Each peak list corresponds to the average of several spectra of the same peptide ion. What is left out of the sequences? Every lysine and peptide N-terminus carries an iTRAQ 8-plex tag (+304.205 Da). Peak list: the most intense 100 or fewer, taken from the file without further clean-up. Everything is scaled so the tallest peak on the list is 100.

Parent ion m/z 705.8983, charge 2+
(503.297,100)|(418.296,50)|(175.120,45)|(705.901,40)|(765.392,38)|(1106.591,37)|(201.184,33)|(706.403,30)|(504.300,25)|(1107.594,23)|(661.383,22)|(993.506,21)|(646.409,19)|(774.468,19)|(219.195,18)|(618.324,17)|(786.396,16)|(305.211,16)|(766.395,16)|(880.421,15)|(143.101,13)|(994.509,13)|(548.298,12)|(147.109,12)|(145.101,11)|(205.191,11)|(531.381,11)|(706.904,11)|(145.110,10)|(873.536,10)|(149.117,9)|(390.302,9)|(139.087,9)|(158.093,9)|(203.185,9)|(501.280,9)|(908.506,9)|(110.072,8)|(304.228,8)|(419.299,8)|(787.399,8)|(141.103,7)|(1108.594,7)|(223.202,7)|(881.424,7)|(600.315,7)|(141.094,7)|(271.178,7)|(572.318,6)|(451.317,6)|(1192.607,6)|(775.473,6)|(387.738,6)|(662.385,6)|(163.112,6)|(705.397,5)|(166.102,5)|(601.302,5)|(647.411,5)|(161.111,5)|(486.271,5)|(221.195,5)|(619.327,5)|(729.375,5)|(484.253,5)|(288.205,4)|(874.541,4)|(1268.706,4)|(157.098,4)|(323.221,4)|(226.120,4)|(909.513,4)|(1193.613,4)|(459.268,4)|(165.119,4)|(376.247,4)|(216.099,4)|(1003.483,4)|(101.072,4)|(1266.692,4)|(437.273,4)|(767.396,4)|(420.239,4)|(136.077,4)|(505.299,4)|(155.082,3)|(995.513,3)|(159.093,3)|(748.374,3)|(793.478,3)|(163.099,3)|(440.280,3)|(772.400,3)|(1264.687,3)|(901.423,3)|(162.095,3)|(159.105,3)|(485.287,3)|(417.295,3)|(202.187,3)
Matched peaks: 175.120 = y1 +R | 288.205 = y2 +L | 503.297 = y5 +GGT | 618.324 = y6 +N[Deamidated] | 765.392 = y7 +F | 880.421 = y8 +D | 993.506 = y9 +I | 418.296 = b1 +L | 531.381 = b2 +I | 646.409 = b3 +D | 793.478 = b4 +F | 908.506 = b5 +N[Deamidated] | 158.093 = y1-NH3 | 271.178 = y2-NH3 | 485.287 = y5-H2O | 486.271 = y5-NH3 | 600.315 = y6-H2O | 601.302 = y6-NH3 | 748.374 = y7-NH3 | 390.302 = a1 | 705.901 = precursor++ | 216.099 = internal-GGT | 305.211 = whole tag | 419.299 = b1 isotope | 504.300 = y5 isotope | 505.299 = y5 2nd isotope | 619.327 = y6 isotope | 647.411 = b3 isotope | 706.403 = precursor++ isotope | 706.904 = precursor++ 2nd isotope | 766.395 = y7 isotope | 767.396 = y7 2nd isotope | 881.424 = y8 isotope | 909.513 = b5 isotope | 994.509 = y9 isotope | 995.513 = y9 2nd isotope
Rank 1: LIDFN[Deamidated]GGTLR
Chance of being right: 0.99
Modifications: deamidation on N5; Elemental formula: C56[13C]7H103N16[15N]O19; Calculated mass: 1409.7821 Da; Share of listed intensity explained: 54%; Backbone bonds with an ion: 7 of 9; Protein match: Cytosol non-specific dipeptidase (pepD, P15288); Taxon: Escherichia coli

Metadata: The sample was taken from Escherichia coli. The spectra were recorded with HCD fragmentation.